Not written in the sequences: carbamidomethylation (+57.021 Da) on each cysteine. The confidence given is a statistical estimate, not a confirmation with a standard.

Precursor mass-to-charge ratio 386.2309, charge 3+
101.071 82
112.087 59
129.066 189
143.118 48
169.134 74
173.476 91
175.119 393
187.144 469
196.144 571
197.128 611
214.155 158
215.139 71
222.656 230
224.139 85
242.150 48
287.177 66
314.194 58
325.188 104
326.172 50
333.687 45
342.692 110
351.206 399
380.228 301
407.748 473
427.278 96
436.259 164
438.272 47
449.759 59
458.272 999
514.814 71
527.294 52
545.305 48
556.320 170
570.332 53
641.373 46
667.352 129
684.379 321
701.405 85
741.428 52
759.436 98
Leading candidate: QITLQELRR, near certain, 99%
Formula: C49H89N17O15
Calculated mass: 1155.6724 Da
Precursor mass error: -1.3 ppm
Bonds covered: 7 of 8
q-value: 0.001
Species: Alicyclobacillus acidoterrestris
Ion assignments: 101.071 (a1); 112.087 (imm. R-NH3); 175.119 (y1); 187.144 (internal IT-CO); 197.128 (internal IT-H2O); 214.155 (a2); 215.139 (internal IT); 222.656 (y3(2+)); 224.139 (b2-H2O); 242.150 (b2); 287.177 (y4(2+)); 314.194 (y2-NH3); 325.188 (b3-H2O); 326.172 (b3-NH3); 342.692 (y5-NH3(2+)); 351.206 (y5(2+)); 380.228 (prec-H2O(3+)); 407.748 (y6(2+)); 427.278 (y3-NH3); 438.272 (b4-H2O); 449.759 (y7-NH3(2+)); 458.272 (y7(2+)); 514.814 (y8(2+)); 527.294 (internal QELR); 556.320 (y4-NH3); 684.379 (y5-NH3); 701.405 (y5)

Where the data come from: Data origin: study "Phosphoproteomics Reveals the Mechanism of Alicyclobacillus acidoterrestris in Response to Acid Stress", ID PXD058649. The sample was sourced from Alicyclobacillus acidoterrestris. The sample: material: cells; medium: AAM medium. The digesting enzyme was trypsin. Which instrument and fragmentation? Q Exactive HF and HCD.